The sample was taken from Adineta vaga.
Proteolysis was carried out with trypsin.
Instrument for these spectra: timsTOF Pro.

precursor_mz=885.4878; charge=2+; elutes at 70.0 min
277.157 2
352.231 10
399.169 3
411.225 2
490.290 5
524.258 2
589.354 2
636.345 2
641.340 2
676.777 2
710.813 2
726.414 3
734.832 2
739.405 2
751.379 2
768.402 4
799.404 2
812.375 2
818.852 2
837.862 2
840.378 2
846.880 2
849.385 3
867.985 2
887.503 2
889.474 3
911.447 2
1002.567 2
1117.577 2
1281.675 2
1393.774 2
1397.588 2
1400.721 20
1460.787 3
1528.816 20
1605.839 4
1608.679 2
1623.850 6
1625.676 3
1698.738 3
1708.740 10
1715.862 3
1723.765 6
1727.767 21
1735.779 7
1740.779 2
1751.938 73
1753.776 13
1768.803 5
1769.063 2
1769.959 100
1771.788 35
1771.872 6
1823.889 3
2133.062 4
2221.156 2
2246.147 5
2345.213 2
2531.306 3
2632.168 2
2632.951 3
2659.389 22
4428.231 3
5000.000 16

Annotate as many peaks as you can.
490.290 [y4+], 589.354 [y5+ +V], 726.414 [y6+ +H], 889.474 [y7+ +Y], 1002.567 [y8+ +L], 1117.577 [y9+ +D], 1400.721 [y11+ +PW], 1528.816 [y12+ +K], 768.402 [b6+], 1393.774 [b11+], 1623.850 [b13+ +TE], 352.231 [b3-H2O+], 636.345 [b5-NH3+], 751.379 [b6-NH3+], 1605.839 [b13-H2O+], 1769.959 [precursor+]

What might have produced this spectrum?
QLKPWDLYHVLTEK - 99%

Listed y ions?
y4, y5, y6, y7, y8, y9, y11 and y12.